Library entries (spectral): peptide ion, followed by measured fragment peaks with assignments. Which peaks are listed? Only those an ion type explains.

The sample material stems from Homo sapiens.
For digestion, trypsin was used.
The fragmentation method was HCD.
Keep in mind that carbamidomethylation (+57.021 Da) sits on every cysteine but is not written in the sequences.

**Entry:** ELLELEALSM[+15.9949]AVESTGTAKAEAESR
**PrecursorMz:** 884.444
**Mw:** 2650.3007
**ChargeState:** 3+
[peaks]
(102.056 14%) [a1]
(157.133 8%) [AL-28 internal]
(171.113 6%) [AV internal]
(175.119 29%) [y1]
(185.129 8%) [AL internal]
(199.180 13%) [LL-28 internal]
(201.087 12%) [EA internal]
(201.123 11%) [LS internal]
(215.139 75%) [a2]
(225.123 17%) [b2-18]
(227.175 8%) [LL internal]
(235.075 12%) [SM[+15.9949] internal]
(243.134 100%) [b2]
(262.151 26%) [y2]
(306.111 18%) [SM[+15.9949]A internal]
(314.171 18%) [LEA internal]
(338.207 18%) [b3-18]
(354.167 12%) [ELE-18 internal]
(356.218 23%) [b3]
(372.176 16%) [ELE internal]
(443.213 7%) [ELEA internal]
(462.232 18%) [y4]
(467.253 15%) [b4-18]
(485.260 11%) [b4]
(591.273 9%) [y5]
(662.306 18%) [y6]
(668.817 8%) [y13^2+]
(718.354 10%) [y14^2+]
(753.870 9%) [y15^2+]
(790.396 12%) [y7]
(838.903 19%) [y17-64^2+]
(861.439 12%) [y8]
(870.903 8%) [y17^2+]
(927.450 4%) [y18^2+]
(1019.503 26%) [y10]
(1120.562 20%) [y11]
(1207.592 28%) [y12]
(1336.638 31%) [y13]
How sure: very high

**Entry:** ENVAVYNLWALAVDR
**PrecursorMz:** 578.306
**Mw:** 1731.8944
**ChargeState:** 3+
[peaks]
(102.056 8%) [a1]
(136.076 27%) [imm(Y)]
(157.134 8%) [AL-28 internal]
(159.092 97%) [imm(W)]
(171.113 7%) [VA internal]
(175.119 51%) [y1]
(185.129 10%) [AL internal]
(226.082 14%) [b2-18]
(244.093 21%) [b2]
(256.166 6%) [ALA internal]
(273.119 9%) [y2-17]
(278.114 17%) [YN internal]
(286.140 13%) [AVD internal]
(290.146 6%) [y2]
(325.151 23%) [b3-18]
(343.161 11%) [b3]
(377.182 8%) [VYN internal]
(389.214 19%) [y3]
(391.197 6%) [YNL internal]
(396.188 20%) [b4-18]
(399.225 7%) [LAVD internal]
(407.217 6%) [y7-17^2+]
(414.197 12%) [b4]
(460.251 50%) [y4]
(495.256 9%) [b5-18]
(513.267 11%) [b5]
(573.336 66%) [y5]
(644.373 100%) [y6]
(676.329 6%) [b6]
(790.370 8%) [b7]
(830.452 49%) [y7]
(885.446 6%) [b8-18]
(886.437 7%) [b8-17]
(903.459 9%) [b8]
(943.539 9%) [y8]
How sure: very high